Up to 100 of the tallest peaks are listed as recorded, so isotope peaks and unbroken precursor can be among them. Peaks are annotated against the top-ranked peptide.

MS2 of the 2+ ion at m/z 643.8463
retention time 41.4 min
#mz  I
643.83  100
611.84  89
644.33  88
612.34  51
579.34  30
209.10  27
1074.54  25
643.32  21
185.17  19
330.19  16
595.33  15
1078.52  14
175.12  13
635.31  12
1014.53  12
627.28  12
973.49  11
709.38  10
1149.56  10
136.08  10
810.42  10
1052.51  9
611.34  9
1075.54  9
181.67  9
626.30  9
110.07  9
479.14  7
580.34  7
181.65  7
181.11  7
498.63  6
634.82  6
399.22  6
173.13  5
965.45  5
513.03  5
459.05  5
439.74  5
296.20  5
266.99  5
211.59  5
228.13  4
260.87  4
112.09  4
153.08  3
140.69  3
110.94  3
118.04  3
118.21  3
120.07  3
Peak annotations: 175.12 [y1 +R] | 595.33 [y5] | 709.38 [y6 +N] | 810.42 [y7 +T] | 973.49 [y8 +Y] | 1074.54 [y9 +T] | 296.20 [b3-H2O] | 185.17 [a2] | 110.07 [imm(H)] | 112.09 [imm(R-NH3)] | 136.08 [imm(Y)] | 1075.54 [y9 iso1]
Candidates:
1. IVTYTNPSVHR (prob. 99%)
Modified residues: none | Precursor mass error: +0.1 ppm | Intensity explained: 18% | Bond coverage: 6 of 10 | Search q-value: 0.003 | Source protein: CRISPR system endoribonuclease Csm6 (csm6, P71635) | Residues whose order the peaks leave open: I1-V2, P7-H10

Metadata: Sample from Mycobacterium tuberculosis H37Rv. Protease: trypsin. The mass spectrometer was Orbitrap Eclipse.